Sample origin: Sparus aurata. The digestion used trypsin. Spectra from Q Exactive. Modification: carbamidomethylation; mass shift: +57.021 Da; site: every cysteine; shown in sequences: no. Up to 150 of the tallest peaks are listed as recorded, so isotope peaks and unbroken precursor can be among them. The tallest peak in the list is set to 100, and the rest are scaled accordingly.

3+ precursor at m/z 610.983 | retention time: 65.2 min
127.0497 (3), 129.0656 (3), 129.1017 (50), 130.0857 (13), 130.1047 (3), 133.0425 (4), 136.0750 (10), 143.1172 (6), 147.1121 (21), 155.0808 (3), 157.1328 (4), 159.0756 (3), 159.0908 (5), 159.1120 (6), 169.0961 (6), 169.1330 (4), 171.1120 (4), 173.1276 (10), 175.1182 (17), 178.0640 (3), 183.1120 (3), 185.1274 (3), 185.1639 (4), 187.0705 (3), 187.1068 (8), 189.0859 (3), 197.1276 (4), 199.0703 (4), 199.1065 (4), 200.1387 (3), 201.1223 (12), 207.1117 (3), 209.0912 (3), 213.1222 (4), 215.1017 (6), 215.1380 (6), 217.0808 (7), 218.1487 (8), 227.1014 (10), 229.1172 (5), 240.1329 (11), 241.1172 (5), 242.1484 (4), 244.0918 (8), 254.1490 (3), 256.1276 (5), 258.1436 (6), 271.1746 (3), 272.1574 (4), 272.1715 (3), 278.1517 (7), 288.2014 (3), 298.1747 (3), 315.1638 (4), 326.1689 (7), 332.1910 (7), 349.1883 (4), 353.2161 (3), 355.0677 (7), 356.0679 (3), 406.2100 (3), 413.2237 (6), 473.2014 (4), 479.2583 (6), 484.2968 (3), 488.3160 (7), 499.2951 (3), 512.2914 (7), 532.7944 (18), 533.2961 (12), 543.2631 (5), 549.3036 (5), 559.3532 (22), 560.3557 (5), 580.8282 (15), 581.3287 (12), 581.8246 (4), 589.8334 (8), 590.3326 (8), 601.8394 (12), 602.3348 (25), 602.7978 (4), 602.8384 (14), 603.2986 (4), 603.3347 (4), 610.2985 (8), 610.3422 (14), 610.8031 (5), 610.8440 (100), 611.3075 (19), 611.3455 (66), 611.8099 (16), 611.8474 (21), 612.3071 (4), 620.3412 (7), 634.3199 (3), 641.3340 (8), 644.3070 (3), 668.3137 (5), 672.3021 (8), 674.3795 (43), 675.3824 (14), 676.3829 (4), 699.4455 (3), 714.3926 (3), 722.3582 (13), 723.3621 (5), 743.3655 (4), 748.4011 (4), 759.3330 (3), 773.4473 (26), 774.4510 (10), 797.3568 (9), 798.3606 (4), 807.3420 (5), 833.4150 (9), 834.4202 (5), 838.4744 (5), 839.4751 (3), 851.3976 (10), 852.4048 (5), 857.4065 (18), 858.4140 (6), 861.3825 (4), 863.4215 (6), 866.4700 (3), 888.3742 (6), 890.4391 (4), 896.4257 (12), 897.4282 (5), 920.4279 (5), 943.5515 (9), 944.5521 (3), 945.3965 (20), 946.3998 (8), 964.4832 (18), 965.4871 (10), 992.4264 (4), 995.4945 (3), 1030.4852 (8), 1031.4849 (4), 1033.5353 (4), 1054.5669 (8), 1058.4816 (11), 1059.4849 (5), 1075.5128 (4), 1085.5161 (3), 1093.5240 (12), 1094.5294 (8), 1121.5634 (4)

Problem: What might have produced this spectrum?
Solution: GGSRGQESEGLVDASIIR
Probability correct: 0.99

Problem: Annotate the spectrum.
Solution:
m/z 175.1182: y1
m/z 254.1490: int ASI-H2O
m/z 271.1746: y2-NH3
m/z 272.1574: int ASI
m/z 288.2014: y2
m/z 473.2014: b10++
m/z 488.3160: y4
m/z 543.2631: b6
m/z 559.3532: y5
m/z 560.3557: y5 13C
m/z 644.3070: a7
m/z 672.3021: b7
m/z 674.3795: y6
m/z 675.3824: y6 13C
m/z 676.3829: y6 13C2
m/z 759.3330: b8
m/z 773.4473: y7
m/z 774.4510: y7 13C
m/z 888.3742: b9
m/z 943.5515: y9
m/z 944.5521: y9 13C
m/z 945.3965: b10
m/z 946.3998: b10 13C
m/z 1030.4852: a11
m/z 1031.4849: a11 13C
m/z 1058.4816: b11
m/z 1059.4849: b11 13C

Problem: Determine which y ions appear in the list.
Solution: y1, y2, y4, y5, y6, y7 and y9.

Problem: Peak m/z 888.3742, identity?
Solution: mz=888.3742; ion=b9; description=the first 9 residues (GGSRGQESE), charge 1+